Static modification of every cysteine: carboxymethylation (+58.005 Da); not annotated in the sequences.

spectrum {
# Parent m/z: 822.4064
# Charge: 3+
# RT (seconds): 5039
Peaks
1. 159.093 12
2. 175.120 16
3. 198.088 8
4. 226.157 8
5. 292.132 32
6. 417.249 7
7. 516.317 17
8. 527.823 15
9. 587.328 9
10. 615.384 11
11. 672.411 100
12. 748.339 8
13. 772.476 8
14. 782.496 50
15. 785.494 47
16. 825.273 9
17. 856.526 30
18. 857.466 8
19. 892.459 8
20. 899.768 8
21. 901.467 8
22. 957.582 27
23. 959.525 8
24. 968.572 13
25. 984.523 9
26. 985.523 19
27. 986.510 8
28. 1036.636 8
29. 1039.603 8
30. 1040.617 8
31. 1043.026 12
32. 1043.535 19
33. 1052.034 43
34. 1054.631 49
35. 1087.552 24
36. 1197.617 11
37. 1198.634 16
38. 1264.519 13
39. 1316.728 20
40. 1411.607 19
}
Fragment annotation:
ion	m/z
y6	672.41
y10	1054.63
y7	785.49
y19++	1052.03
b3	292.13
y8	856.53
y9	957.58
y20++	1087.55
y12	1316.73
b13	1411.61
y19-NH3++	1043.54
y4	516.32
y1	175.12
y10++	527.82
b12	1264.52
y19-H2O++	1043.03
y5	615.38
b8	825.27
y10-H2O	1036.64
int PK	226.16
y3	417.25
Peptide candidates: {"AGYAGEDCPKVDFPTAIGVVLER": "99%"}
PTMs: only the fixed ones
Monoisotopic mass: 2464.1944 Da
Precursor error: +1.2 ppm
Bond coverage: 14 of 22
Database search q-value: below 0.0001
Measured neutral mass: 2464.197 Da
Residues whose order the peaks leave open: A1-Y3, G5-C8, P9-V11, L21-E22

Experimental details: Sample organism: Mus musculus. Sample details: material: CD4+ T cells. Enzymatic digestion was performed using trypsin. For these measurements the instrument was Orbitrap Fusion.